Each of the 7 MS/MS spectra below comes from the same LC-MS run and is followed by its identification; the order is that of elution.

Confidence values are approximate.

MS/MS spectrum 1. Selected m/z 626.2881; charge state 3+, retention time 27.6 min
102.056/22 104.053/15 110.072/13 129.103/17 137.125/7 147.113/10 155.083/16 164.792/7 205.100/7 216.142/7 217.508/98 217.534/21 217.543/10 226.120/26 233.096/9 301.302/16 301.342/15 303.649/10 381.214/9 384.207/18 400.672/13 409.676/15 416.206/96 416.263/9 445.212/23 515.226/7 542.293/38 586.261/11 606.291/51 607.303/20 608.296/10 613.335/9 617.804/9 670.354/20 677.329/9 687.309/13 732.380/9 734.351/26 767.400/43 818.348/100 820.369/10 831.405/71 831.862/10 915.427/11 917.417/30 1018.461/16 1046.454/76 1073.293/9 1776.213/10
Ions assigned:
147.11  y(1)
606.29  y(6)
303.65  y(6)^2
677.33  y(7)
734.35  y(8)
831.41  y(9)
416.21  y(9)^2
233.10  b(2)
818.35  b(7)
409.68  b(7)^2
917.42  b(8)
1046.45  b(9)
129.10  y(1)-18
542.29  y(6)-64
613.34  y(7)-64
670.35  y(8)-64
767.40  y(9)-64
384.21  y(9)-64^2
400.67  b(7)-18^2
205.10  a(2)
1018.46  a(9)
155.08  PG internal
226.12  PGA internal
102.06  E immonium
104.05  M immonium
Sequence: MTARDQDVEPGAPSM[Oxidation]GAK, 90%
Theoretical neutral mass: 1875.8455 Da
Error: -1.6 ppm
Intensity explained: 68%
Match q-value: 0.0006
Order not fixed by the main ion series: M1-T2, A3-D7, P13-A17

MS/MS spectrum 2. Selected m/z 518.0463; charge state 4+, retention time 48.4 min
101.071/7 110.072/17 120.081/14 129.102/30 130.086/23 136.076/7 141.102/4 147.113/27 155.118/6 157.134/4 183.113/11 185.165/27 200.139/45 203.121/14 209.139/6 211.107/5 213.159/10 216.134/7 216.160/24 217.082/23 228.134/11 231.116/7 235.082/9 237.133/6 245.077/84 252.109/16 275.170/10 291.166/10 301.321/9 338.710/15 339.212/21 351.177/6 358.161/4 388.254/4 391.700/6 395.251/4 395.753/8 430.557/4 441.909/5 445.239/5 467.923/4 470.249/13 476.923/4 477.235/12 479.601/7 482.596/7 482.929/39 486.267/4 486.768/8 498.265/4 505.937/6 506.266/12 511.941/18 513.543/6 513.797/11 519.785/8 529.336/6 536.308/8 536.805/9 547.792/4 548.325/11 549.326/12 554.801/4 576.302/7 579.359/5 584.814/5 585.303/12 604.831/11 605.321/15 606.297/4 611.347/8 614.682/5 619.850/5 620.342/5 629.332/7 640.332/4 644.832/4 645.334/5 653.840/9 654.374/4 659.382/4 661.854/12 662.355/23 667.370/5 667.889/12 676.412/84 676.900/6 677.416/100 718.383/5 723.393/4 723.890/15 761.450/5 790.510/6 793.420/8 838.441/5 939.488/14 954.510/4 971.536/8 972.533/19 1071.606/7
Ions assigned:
147.11  y(1)
291.17  y(3)
477.24  y(5)
718.38  y(8)
614.68  y(17)^3
228.13  b(2)
619.85  b(10)^2
676.41  b(11)^2
761.45  b(13)^2
129.10  y(1)-18
130.09  y(1)-17
351.18  y(8)-17^2
667.37  y(13)-17^2
211.11  b(2)-17
838.44  b(7)-18
498.27  b(8)-17^2
554.80  b(9)-17^2
611.35  b(10)-17^2
667.89  b(11)-17^2
101.07  a(1)
200.14  a(2)
513.54  precursor-18^4
513.80  precursor-17^4
110.07  H immonium
136.08  Y immonium
Sequence: QVYRATHRLLLLGAGESGK, 90%
Theoretical neutral mass: 2068.1542 Da
Error: +0.9 ppm
Intensity explained: 29%
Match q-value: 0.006
Order not fixed by the main ion series: Q1-V2, Y3-L10, L12-G13, G15-E16, S17-G18

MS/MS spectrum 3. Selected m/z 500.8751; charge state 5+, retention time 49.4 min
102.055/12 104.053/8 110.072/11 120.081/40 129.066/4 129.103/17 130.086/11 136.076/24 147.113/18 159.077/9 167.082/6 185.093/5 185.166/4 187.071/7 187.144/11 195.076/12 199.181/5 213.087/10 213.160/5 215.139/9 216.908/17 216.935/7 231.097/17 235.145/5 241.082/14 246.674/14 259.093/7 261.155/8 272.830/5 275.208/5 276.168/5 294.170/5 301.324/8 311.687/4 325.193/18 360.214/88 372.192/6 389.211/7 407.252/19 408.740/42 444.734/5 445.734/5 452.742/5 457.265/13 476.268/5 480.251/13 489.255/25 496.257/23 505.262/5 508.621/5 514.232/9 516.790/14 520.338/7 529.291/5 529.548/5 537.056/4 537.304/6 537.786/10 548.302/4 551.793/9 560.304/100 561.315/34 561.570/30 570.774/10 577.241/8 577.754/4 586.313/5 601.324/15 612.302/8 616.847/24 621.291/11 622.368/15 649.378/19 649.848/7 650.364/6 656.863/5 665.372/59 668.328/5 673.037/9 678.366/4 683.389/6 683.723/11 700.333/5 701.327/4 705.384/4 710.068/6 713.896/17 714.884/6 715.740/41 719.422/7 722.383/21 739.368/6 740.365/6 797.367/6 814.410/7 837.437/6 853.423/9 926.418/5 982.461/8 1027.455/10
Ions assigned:
147.11  y(1)
516.79  y(10)^2
560.30  y(11)^2
616.85  y(12)^2
665.37  y(13)^2
713.90  y(14)^2
476.27  y(14)^3
508.62  y(15)^3
683.39  y(20)^3
715.74  y(21)^3
259.09  b(2)
489.26  b(9)^2
537.79  b(10)^2
586.31  b(11)^2
129.10  y(1)-18
130.09  y(1)-17
551.79  y(11)-17^2
656.86  y(13)-17^2
705.38  y(14)-17^2
241.08  b(2)-18
444.73  b(8)-18^2
480.25  b(9)-18^2
102.06  a(1)
231.10  a(2)
622.37  PSLRPA internal
136.08  Y immonium
683.72  y(20)^3 M+1
Sequence: EEPPSLRPAPPPISGGGYRARPAK, 90%
Theoretical neutral mass: 2499.3346 Da
Error: +1.8 ppm
Intensity explained: 39%
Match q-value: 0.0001
Order not fixed by the main ion series: S5-A9, G15-A23

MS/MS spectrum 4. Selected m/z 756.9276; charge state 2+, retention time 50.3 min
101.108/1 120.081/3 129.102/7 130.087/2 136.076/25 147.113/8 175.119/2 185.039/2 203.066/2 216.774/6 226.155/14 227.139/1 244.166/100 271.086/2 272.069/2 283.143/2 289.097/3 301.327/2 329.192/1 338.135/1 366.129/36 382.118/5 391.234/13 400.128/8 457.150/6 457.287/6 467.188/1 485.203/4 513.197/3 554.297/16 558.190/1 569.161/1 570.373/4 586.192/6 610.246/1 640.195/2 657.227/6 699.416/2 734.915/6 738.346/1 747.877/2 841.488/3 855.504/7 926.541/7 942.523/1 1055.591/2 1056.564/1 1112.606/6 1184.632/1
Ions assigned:
175.12  y(1)
841.49  y(8)
942.52  y(9)
329.19  b(3)
554.30  b(5)-17
Sequence: TARELTPQVISAAR, 90%
Theoretical neutral mass: 1511.8420 Da
Error: -0.9 ppm
Intensity explained: 7%
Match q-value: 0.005
Order not fixed by the main ion series: T1-R3, E4-L5, P7-A13

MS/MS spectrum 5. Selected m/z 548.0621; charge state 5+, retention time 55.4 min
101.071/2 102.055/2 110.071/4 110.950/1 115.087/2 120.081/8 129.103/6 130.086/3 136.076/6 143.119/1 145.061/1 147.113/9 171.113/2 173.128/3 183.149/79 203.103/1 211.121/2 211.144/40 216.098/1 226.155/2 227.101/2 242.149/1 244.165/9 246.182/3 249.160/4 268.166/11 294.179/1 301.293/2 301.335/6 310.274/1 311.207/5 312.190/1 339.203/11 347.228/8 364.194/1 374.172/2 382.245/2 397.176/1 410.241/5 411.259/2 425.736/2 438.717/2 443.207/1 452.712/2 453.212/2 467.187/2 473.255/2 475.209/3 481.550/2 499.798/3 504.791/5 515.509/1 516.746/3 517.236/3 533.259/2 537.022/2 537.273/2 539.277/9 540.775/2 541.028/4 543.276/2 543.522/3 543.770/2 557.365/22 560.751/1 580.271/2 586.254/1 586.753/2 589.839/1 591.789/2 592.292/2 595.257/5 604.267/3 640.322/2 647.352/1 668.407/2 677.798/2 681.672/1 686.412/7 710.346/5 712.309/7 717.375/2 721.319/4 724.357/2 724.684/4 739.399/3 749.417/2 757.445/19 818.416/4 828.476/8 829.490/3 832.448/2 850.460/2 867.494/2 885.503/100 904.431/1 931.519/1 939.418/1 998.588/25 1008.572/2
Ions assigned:
147.11  y(1)
244.17  y(2)
710.35  y(6)
591.79  y(11)^2
904.43  b(8)
452.71  b(8)^2
517.24  b(9)^2
560.75  b(10)^2
374.17  b(10)^3
604.27  b(11)^2
677.80  b(12)^2
721.32  b(13)^2
129.10  y(1)-18
130.09  y(1)-17
226.16  y(2)-18
539.28  y(10)-18^2
595.26  b(11)-18^2
712.31  b(13)-18^2
101.07  Q immonium
102.06  E immonium
110.07  H immonium
120.08  F immonium
592.29  y(11)^2 M+1
Sequence: HGGMRDLHESSFSLSGSQIDDHVPK, 90%
Theoretical neutral mass: 2735.2722 Da
Error: +0.7 ppm
Intensity explained: 16%
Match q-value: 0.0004
Order not fixed by the main ion series: H1-H8, S15-I19, D20-V23

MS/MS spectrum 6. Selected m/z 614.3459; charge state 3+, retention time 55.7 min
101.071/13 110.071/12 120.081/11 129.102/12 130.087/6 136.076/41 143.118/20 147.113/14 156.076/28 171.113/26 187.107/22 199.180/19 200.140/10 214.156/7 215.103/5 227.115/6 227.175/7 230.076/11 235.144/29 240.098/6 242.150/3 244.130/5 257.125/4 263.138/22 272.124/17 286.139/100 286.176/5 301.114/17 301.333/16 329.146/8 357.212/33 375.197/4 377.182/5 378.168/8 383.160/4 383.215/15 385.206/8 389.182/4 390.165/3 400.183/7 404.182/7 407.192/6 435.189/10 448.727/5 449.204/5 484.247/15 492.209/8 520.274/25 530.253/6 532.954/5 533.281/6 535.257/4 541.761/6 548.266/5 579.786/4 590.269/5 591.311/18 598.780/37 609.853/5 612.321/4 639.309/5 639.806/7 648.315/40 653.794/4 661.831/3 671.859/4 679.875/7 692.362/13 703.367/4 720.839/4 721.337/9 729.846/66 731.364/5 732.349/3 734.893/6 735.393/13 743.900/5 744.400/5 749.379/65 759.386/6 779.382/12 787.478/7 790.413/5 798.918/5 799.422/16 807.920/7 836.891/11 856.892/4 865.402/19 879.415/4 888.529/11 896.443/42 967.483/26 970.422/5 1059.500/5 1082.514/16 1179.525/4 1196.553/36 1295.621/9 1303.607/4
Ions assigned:
147.11  y(1)
787.48  y(7)
888.53  y(8)
679.88  y(12)^2
743.90  y(13)^2
807.92  y(14)^2
227.18  b(2)
129.10  y(1)-18
130.09  y(1)-17
357.21  y(3)-17
734.89  y(13)-18^2
735.39  y(13)-17^2
798.92  y(14)-18^2
799.42  y(14)-17^2
199.18  a(2)
101.07  Q immonium
744.40  y(13)^2 M+1
Sequence: LLQQQNDITGLSRQVK, 90%
Theoretical neutral mass: 1840.0167 Da
Error: -0.4 ppm
Intensity explained: 14%
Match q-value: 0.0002
Order not fixed by the main ion series: Q5-I8, G10-V15

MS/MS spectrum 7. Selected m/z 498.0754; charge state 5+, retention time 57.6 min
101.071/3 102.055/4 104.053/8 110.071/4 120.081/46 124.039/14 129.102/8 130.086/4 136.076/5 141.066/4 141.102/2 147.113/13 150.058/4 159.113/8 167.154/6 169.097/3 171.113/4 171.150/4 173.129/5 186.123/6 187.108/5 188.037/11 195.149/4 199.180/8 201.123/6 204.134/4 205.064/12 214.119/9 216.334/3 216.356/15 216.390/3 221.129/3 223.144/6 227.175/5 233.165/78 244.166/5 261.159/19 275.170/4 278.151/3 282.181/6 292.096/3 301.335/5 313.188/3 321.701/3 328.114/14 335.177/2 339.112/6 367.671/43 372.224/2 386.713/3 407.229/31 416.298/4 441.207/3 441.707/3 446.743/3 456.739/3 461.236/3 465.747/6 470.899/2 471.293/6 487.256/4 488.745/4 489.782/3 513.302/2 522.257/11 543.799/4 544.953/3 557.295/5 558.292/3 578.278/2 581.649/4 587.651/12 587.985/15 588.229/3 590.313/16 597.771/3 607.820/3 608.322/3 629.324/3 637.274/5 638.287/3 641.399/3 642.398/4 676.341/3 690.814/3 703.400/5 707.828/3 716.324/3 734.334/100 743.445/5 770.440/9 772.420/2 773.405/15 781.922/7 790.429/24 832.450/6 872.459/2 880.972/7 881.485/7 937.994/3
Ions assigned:
147.11  y(1)
416.30  y(3)
642.40  y(5)
321.70  y(5)^2
743.45  y(6)
372.22  y(6)^2
590.31  y(10)^2
781.92  y(13)^2
832.45  y(14)^2
880.97  y(15)^2
587.65  y(15)^3
937.99  y(16)^2
201.12  b(2)
513.30  b(5)
872.46  b(16)^2
129.10  y(1)-18
130.09  y(1)-17
313.19  y(5)-17^2
773.41  y(13)-17^2
282.18  b(3)-18
173.13  a(2)
102.06  E immonium
110.07  H immonium
587.99  y(15)^3 M+1
Sequence: ISVVNVNPTNIRPHSDTPEIRK, 99%
Theoretical neutral mass: 2485.3401 Da
Error: +0.2 ppm
Intensity explained: 19%
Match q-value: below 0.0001
Order not fixed by the main ion series: I1-S2, V3-N5, N10-R12, P13-D16, P18-E19, I20-R21
Likely interfering peptide: GM[Oxidation]SISDLAGK, charge 2, m/z 497.75; its peaks: y(2) 204.13, b(2) 205.06, y(3) 275.17, b(3) 292.10, y(7) 703.40, y(8) 790.43

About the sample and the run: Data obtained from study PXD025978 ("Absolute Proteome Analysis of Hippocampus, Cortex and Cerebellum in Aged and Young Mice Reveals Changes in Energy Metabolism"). Origin (species): Mus musculus. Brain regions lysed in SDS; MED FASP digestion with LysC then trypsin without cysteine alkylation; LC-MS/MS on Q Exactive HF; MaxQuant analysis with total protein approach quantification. Sample conditions: strain: C57BL/10J; extract: SDS lysate, MED FASP LysC and trypsin digest. Enzymatic digestion was performed using trypsin. For these measurements the instrument was Q Exactive HF and fragmentation was done by HCD.